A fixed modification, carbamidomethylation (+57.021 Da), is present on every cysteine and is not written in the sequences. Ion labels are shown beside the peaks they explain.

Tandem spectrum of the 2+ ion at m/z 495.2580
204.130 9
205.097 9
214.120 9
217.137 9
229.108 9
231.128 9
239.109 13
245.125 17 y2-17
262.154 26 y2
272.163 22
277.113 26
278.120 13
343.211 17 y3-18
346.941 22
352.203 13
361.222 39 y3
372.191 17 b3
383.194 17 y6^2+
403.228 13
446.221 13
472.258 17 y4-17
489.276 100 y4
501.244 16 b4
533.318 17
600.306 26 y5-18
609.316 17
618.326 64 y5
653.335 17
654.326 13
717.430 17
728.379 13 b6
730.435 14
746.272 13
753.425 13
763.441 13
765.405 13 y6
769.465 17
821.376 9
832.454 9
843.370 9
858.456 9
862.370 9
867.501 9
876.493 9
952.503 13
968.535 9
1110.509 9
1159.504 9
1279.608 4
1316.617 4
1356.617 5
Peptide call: (pyro)-QLFEQVSR (98%)
Monoisotopic mass: 988.4978 Da
Intensity explained: 46%
Bond coverage: 5 of 7
Taxon: Oncorhynchus mykiss
Measured neutral mass: 988.501 Da

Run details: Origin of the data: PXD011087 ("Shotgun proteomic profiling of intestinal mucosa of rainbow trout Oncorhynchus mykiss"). Derived from Oncorhynchus mykiss. Rainbow trout were bath-exposed to Yersinia ruckeri biotype 1 (CSF007-82) or biotype 2 (A7959-11), or mock-exposed to sterile broth, and the posterior intestinal mucosa was sampled to profile proteome changes. Pools of three fish form three biological replicates per group; these runs are the information-dependent acquisition runs at 3 days post exposure. Experimental condition: material: posterior intestinal mucosa; treatment: Yersinia ruckeri biotype 2 (A7959-11) bath exposure; time: 3 days post exposure; extract: FASP tryptic digest. Digestion was done with trypsin. The measurements were made on TripleTOF 5600.